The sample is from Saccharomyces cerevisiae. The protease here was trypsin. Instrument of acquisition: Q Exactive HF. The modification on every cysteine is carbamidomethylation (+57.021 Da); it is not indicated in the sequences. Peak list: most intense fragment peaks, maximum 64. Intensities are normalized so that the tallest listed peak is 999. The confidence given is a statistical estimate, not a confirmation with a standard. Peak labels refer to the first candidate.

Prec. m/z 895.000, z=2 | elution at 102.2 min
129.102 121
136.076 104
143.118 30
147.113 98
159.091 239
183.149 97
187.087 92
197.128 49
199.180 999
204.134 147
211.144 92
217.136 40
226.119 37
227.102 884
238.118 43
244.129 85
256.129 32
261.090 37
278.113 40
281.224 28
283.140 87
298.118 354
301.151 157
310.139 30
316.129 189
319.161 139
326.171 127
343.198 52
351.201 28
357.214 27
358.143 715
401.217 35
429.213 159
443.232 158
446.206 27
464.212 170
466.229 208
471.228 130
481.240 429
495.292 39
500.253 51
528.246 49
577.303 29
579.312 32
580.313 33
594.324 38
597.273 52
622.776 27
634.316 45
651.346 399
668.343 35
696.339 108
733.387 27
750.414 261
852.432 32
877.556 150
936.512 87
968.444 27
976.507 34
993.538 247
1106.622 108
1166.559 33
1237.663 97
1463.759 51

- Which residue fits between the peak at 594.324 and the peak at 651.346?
  A difference of 57.022 is observed; it matches glycine (G), residue mass 57.021.

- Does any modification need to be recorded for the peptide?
  No modifications to list.

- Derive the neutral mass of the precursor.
  M = (m/z − 1.00728) × 2 = 1787.985 Da.

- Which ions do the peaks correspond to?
  y1 +K = 147.113, y2 +G = 204.134, y4 +YN = 481.240, y5 +I = 594.324, y6 +G = 651.346, y7 +V = 750.414, y9 +SV = 936.512, y10 +G = 993.538, y11 +I = 1106.622, y12 +M = 1237.663, y14 +PE = 1463.759, y1-H2O = 129.102, y3-NH3 = 301.151, y4-NH3 = 464.212, y5-NH3 = 577.303, y6-NH3 = 634.316, y7-NH3 = 733.387, y10-NH3 = 976.507, a2 = 199.180, internal VP = 197.128, internal GSV-H2O = 226.119, internal PE = 227.102, internal GSV = 244.129, internal EM = 261.090, internal YN = 278.113, internal VPE = 326.171, internal GSVV = 343.198, internal IGSV = 357.214, internal PEM = 358.143, internal PEMI = 471.228, internal PEMIG = 528.246, imm Y = 136.076

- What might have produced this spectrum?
  1. IIVPEMIGSVVGIYNGK	near certain

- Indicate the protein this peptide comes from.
  Small ribosomal subunit protein uS19 (RPS15, Q01855), residues 84 to 100.

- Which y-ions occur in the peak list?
  y1, y2, y4, y5, y6, y7, y9, y10, y11, y12 and y14.

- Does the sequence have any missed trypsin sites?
  Zero.